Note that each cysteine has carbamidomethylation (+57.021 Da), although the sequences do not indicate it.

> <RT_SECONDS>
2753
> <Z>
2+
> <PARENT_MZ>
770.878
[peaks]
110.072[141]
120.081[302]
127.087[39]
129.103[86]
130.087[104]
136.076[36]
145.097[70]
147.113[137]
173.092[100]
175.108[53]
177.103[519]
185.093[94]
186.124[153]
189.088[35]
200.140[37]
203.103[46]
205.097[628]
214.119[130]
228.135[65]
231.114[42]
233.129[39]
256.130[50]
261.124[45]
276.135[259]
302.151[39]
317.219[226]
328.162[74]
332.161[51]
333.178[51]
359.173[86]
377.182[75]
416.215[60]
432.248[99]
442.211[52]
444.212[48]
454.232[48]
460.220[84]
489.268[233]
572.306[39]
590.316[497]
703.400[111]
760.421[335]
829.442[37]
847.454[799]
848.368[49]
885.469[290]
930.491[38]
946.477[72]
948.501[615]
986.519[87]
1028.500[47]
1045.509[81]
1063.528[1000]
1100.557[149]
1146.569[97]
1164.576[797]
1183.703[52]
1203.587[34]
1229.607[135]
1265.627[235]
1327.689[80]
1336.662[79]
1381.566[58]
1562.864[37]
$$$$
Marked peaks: 147.113 is y1 +K, 317.219 is y3 +GI, 432.248 is y4 +D, 489.268 is y5 +G, 590.316 is y6 +T, 703.400 is y7 +I, 760.421 is y8 +G, 847.454 is y9 +S, 948.501 is y10 +T, 1063.528 is y11 +N[Deamidated], 1164.576 is y12 +T, 1265.627 is y13 +T, 1336.662 is y14 +A, 205.097 is b2 +GF, 276.135 is b3 +A, 377.182 is b4 +T, 129.103 is y1-H2O, 130.087 is y1-NH3, 572.306 is y6-H2O, 829.442 is y9-H2O, 930.491 is y10-H2O, 1045.509 is y11-H2O, 1146.569 is y12-H2O, 359.173 is b4-H2O, 460.220 is b5-H2O, 177.103 is a2, 145.097 is int. AT-CO, 173.092 is int. AT, 175.108 is int. TT-CO, 185.093 is int. TT-H2O, 189.088 is int. TS, 203.103 is int. TT, 120.081 is immonium F
Plausible peptides:
1. GFATTN[Deamidated]TSGITGDGIK	firm
Intensity explained: 78% | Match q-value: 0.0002 | Measured neutral mass: 1539.741 Da | Order taken from the database: G1-F2, G14-I15

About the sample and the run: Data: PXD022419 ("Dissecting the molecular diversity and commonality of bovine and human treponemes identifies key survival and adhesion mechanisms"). The digest was prepared with trypsin. Measurements were performed with Q Exactive as the instrument.